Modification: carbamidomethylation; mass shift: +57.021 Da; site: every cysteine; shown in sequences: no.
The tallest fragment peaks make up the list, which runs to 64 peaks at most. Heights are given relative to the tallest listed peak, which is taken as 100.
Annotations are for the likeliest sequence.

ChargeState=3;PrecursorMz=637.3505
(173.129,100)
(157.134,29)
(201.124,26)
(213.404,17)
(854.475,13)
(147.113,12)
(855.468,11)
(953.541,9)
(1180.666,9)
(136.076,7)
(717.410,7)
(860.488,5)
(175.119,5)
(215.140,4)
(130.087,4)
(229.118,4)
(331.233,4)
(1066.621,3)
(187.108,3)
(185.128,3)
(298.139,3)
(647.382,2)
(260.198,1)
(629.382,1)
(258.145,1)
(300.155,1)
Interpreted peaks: 130.087 [y(1)-NH3], 147.113 [y(1)], 157.134 [int(AI-CO)], 173.129 [a(2)], 185.128 [int(AI)], 201.124 [b(2)], 258.145 [b(3)], 260.198 [y(2)], 300.155 [int(DAL)], 331.233 [y(3)], 647.382 [y(12)++], 717.410 [y(7)], 854.475 [y(8)], 855.468 [y(17)++], 953.541 [y(9)], 1066.621 [y(10)], 1180.666 [y(11)]
Ranking:
- SLGSSNAINIVHATVDALK (0.99)
Chemical formula: C82H140N24O28 | Calculated monoisotopic mass: 1909.0269 Da | Cleavages seen: 11 of 18 | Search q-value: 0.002

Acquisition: Cleavage enzyme: trypsin. These spectra were measured on Q Exactive.